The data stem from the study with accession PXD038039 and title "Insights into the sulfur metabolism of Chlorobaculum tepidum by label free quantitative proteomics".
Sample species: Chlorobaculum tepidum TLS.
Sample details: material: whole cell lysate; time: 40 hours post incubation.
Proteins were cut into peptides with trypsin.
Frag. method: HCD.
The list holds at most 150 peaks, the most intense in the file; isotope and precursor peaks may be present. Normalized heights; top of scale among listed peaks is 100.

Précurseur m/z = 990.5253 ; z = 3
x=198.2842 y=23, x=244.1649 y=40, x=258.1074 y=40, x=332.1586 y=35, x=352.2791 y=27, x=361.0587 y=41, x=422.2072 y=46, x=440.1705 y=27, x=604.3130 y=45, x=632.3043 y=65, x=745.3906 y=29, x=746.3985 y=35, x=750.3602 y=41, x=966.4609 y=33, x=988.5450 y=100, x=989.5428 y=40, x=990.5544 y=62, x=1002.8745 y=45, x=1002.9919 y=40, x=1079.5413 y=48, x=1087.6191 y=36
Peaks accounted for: 244.1649 (y2) | 988.5450 (y9) | 1087.6191 (y10) | 966.4609 (b8) | 1079.5413 (b9) | 332.1586 (int(PAY)) | 632.3043 (int(PAYSNV)) | 989.5428 (y9 iso1)
Rank 1: M(ox)DKILYDALTFDDVLLVPAYSNVLPK (possible)
Measured neutral mass: 2968.554 Da